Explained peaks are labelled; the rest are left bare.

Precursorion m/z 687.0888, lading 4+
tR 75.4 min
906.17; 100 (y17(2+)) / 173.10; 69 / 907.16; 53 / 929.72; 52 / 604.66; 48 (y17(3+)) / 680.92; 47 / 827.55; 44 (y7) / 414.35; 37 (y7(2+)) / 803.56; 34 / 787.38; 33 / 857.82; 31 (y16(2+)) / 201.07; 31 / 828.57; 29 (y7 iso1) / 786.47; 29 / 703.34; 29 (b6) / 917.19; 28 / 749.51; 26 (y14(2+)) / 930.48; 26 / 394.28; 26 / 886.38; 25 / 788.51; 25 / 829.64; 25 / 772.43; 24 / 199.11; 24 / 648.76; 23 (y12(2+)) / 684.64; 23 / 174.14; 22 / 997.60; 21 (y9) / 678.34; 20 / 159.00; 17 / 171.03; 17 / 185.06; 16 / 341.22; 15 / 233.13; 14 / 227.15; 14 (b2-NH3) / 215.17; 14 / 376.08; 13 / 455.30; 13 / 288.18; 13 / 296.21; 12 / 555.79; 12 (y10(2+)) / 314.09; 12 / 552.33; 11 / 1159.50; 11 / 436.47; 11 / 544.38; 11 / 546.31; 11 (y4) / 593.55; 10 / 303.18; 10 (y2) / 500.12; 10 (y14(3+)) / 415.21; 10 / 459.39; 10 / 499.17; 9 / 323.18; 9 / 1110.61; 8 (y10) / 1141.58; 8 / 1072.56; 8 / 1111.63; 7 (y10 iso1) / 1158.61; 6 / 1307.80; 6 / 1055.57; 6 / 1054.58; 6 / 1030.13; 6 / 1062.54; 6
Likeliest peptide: QDMEQAMTPSEMANALGLPALKDRK
Reliability: near certain
Alternative assignments: -
Mods: none; Explained intensity: 34%; Bonds covered: 10 of 24; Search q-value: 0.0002; Precursor neutral mass: 2744.326 Da; Residues whose order the peaks leave open: Q1-A6, M7-T8, S10-E11, M12-A13, N14-A15, G17-L18, P19-L21, K22-D23, R24-K25

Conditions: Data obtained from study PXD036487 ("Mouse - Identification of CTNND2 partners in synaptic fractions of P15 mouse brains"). The material is from Mus musculus. Conditions of this sample: strain: Swiss; material: brain synaptic membrane fraction; time: postnatal day 15. The proteins were cleaved with trypsin. Instrument: Orbitrap Fusion (fragmentation by HCD). Fragment m/z values are accurate only to about 0.5.